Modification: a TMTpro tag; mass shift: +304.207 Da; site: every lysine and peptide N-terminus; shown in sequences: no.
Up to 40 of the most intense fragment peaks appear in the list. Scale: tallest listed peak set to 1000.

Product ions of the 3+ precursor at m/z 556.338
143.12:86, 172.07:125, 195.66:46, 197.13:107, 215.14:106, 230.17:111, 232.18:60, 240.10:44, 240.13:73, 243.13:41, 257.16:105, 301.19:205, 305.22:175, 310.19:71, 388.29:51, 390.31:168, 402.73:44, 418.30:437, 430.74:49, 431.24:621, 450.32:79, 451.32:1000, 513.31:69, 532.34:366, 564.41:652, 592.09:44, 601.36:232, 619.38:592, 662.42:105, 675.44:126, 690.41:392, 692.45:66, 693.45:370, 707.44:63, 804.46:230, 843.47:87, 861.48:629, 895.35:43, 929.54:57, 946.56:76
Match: INSANGLEIK
Estimated confidence: confident
PTMs: only the fixed ones | Elemental formula: C61[13C]14H129N15[15N]4O22 | Intensity explained: 73% | Order not fixed by the main ion series: none
Matched peaks: internal NG (172.07); internal LE-CO (215.14); internal LE (243.13); tag ion (305.22); a(1) (390.31); b(1) (418.30); y(1) (451.32); b(2) (532.34); y(2) (564.41); b(3)-H2O (601.36); b(3) (619.38); a(4) (662.42); y(3)-H2O (675.44); b(4) (690.41); y(3) (693.45); b(5) (804.46); b(6)-H2O (843.47); b(6) (861.48)

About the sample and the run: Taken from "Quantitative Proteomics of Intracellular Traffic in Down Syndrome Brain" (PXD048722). Derived from Mus musculus. Experimental condition: strain: Ts65Dn x B6C3F1 offspring; material: cerebral cortex synaptic fraction; extract: Triton-insoluble synaptic fraction. The proteins underwent trypsin digestion. Mass spectrometer: Orbitrap Fusion.